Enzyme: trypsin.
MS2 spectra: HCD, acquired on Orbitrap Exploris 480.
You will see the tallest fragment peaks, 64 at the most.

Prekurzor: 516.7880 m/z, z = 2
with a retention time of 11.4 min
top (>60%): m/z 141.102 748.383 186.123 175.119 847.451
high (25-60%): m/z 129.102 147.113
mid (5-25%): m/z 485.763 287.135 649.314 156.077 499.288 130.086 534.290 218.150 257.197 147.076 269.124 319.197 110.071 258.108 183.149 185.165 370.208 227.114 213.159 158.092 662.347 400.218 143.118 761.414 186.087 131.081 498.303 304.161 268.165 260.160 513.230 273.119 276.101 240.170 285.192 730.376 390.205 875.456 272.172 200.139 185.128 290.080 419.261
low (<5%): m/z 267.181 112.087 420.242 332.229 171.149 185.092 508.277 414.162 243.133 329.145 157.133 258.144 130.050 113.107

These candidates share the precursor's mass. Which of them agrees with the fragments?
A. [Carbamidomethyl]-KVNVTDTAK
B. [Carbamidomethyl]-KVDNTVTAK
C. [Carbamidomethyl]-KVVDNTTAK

Result: C, [Carbamidomethyl]-KVVDNTTAK.

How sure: high
Interpreted peaks:
129.10  y1-H2O+
130.09  y1-NH3+
147.11  y1+
186.12  b1+
200.14  y2-H2O+
218.15  y2+
257.20  a2+
267.18  b2-H2O+
268.17  b2-NH3+
285.19  b2+
319.20  y3+
329.15  int VDN
420.24  y4+
499.29  b4+
508.28  p-NH3++
534.29  y5+
649.31  y6+
730.38  y7-H2O+
748.38  y7+
847.45  y8+